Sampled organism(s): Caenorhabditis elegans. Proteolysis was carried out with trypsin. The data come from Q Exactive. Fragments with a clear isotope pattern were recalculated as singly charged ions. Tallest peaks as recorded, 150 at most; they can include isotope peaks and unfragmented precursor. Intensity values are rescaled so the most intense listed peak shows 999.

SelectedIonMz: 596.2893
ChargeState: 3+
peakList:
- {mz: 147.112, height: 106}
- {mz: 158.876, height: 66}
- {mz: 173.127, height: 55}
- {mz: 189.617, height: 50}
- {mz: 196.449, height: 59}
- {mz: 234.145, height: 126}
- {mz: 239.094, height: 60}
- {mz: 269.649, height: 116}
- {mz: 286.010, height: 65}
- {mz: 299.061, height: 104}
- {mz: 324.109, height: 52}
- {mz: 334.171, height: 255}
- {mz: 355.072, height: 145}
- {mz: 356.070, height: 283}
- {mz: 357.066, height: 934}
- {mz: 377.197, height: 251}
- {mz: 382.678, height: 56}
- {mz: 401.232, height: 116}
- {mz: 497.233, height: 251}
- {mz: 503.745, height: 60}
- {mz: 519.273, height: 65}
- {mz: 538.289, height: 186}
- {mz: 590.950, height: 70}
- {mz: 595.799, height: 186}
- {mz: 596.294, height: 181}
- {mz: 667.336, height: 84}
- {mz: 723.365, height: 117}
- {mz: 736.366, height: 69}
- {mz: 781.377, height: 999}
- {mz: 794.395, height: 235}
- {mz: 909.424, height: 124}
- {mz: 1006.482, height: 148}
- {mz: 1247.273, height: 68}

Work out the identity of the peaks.
y1 147.112
y2 234.145
y5 519.273
y7 723.365
y8 794.395
y9 909.424
y10 1006.482
y10 2+ 503.745
b3 401.232
b4 538.289
b4 2+ 269.649
b5 667.336
b5 2+ 334.171
b6 781.377
b8 2+ 497.233
b6-NH3 2+ 382.678

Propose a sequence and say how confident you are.
#1 RIMHENPDAGFGEVSK, very high, 99%

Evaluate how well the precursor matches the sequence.
Using the theoretical m/z of 596.2895, one obtains an error of -0.4 ppm.